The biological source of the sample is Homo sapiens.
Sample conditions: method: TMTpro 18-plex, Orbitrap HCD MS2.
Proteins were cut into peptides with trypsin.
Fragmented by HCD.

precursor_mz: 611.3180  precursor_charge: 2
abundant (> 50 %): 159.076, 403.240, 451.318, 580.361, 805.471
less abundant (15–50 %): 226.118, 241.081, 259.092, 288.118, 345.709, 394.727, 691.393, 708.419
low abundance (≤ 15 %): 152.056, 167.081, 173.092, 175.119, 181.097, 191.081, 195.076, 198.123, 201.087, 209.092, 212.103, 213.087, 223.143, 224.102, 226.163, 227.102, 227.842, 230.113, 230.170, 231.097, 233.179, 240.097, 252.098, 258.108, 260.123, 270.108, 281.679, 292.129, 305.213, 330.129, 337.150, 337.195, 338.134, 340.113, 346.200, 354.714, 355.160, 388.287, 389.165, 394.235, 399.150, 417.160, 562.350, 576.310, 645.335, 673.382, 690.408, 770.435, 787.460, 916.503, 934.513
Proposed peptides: {"SAEEPQEK[+304.2071]": "99%"}
Elemental formula: C45[13C]7H85N11[15N]2O20
Mass error: +0.4 ppm
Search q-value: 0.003
Species: Homo sapiens
Ions assigned:
- b2, 159.076
- int(AE-28), 173.092
- int(PQ-28), 198.123
- int(AE), 201.087
- int(EP-18), 209.092
- int(PQ), 226.118
- int(EP), 227.102
- int(QE-28), 230.113
- int(EE-28), 231.097
- int(QE-18), 240.097
- int(EE-18), 241.081
- int(QE), 258.108
- int(EE), 259.092
- a3, 260.123
- b3-18, 270.108
- b3, 288.118
- cleaved tag, 305.213
- int(AEE), 330.129
- int(EPQ-18), 337.150
- int(EPQ), 355.160
- a4, 389.165
- y4-18(2+), 394.235
- y4-17(2+), 394.727
- b4-18, 399.150
- y4(2+), 403.240
- b4, 417.160
- y1, 451.318
- y2-18, 562.350
- y2, 580.361
- y3-18, 690.408
- y3-17, 691.393
- y3, 708.419
- y4-18, 787.460
- y4, 805.471
- y5-18, 916.503
- y5, 934.513